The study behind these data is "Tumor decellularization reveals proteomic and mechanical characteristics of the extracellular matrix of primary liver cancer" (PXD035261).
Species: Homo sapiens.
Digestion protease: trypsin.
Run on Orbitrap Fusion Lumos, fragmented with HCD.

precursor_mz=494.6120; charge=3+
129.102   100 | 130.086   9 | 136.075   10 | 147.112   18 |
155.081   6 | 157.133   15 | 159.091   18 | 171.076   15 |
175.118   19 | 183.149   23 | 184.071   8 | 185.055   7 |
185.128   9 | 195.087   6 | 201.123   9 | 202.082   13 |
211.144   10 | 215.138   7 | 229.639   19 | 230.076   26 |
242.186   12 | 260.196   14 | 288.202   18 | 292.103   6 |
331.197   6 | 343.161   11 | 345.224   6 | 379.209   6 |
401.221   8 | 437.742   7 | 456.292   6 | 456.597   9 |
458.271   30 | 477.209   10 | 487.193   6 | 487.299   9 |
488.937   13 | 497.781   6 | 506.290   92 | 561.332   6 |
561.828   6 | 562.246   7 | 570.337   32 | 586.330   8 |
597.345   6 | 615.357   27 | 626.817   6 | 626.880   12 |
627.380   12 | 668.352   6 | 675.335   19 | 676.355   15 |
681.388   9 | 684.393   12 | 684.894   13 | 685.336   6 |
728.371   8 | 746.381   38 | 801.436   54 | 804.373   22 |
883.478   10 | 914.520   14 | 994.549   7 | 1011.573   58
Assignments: 147.112 = y1, 331.197 = y3, 487.299 = y4, 615.357 = y5, 801.436 = y6, 401.221 = y6++, 914.520 = y7, 1011.573 = y8, 506.290 = y8++, 570.337 = y9++, 626.880 = y10++, 684.393 = y11++, 456.597 = y11+++, 230.076 = b2, 343.161 = b3, 681.388 = b6, 129.102 = y1-H2O, 130.086 = y1-NH3, 597.345 = y5-H2O, 994.549 = y8-NH3, 497.781 = y8-NH3++, 561.332 = y9-H2O++, 561.828 = y9-NH3++, 202.082 = a2, 488.937 = precursor-NH3+++, 183.149 = internal-PI-CO, 211.144 = internal-PI, 242.186 = internal-IK, 159.091 = immonium W, 627.380 = y10++ M+1, 684.894 = y11++ M+1
Proposed peptide: NDIKPIWQRPSK (0.99)
Mods: none
Calculated mass: 1480.8150 Da
Matched intensity: 63%
Cleavages seen: 10 of 11
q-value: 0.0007
Source protein: Endoplasmin (HSP90B1, P14625)
Protein positions: 337-348
Order not fixed by the main ion series: P10-S11